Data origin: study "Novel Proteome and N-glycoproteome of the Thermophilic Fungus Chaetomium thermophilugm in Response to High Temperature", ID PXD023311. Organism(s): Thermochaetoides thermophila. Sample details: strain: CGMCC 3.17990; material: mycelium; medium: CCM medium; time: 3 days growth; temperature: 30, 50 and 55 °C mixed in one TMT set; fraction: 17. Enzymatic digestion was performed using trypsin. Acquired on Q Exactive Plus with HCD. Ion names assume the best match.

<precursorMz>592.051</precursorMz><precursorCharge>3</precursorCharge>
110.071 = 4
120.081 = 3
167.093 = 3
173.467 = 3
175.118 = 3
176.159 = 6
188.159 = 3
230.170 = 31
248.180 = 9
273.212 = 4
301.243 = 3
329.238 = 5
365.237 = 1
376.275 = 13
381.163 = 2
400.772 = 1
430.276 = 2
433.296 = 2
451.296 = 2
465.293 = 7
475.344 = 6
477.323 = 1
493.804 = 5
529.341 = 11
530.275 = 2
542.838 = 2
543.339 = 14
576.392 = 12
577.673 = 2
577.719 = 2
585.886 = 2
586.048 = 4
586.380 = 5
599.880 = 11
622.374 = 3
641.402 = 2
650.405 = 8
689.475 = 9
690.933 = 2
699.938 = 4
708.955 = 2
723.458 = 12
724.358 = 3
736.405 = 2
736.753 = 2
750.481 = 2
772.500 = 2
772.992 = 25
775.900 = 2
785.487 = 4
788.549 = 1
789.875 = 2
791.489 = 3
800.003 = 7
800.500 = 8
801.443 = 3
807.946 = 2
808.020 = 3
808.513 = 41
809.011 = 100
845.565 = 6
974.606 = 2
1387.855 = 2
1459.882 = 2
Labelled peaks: no ion series assigned
Best match: unknown
Observed mass: 1773.131 Da